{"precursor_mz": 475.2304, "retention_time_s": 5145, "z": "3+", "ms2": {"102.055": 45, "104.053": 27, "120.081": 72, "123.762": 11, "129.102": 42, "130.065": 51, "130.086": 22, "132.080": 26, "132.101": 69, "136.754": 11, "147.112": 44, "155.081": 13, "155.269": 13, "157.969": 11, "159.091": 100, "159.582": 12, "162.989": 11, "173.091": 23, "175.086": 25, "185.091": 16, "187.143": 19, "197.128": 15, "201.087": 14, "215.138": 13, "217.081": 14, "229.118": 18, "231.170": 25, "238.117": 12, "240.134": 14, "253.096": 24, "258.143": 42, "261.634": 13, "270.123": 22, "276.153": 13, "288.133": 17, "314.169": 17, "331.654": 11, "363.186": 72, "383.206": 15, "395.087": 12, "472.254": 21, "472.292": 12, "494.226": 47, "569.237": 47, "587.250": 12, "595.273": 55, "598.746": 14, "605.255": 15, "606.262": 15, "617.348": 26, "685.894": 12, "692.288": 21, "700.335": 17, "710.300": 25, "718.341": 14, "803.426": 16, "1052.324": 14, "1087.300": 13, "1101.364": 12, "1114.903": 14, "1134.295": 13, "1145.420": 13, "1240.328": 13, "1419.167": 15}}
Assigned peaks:
102.055  imm. E
104.053  imm. M
129.102  y1-H2O
130.086  y1-NH3
147.112  y1
159.091  imm. W
173.091  y3-H2O(2+)
258.143  y2-H2O
270.123  b2-H2O
276.153  y2
288.133  b2
314.169  int. LAE
363.186  y3
383.206  b3-H2O
472.254  b4
494.226  y4
595.273  y5
692.288  y6-H2O
710.300  y6
Proposed peptide: WTLAELDTMSEK (prob. 99%)
Calculated mass: 1422.6701 Da
Error: -0.5 ppm
Organism: Brugia malayi
Measured neutral mass: 1422.669 Da

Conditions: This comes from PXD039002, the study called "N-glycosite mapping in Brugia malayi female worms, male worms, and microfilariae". Sample from Brugia malayi. Conditions of this sample: material: whole worms; time: adult female; treatment: PNGase F deglycosylation in 18O water; extract: total tryptic peptides (no enrichment). Enzymatic digestion was performed using trypsin. Instrument: Q Exactive; fragmentation: HCD.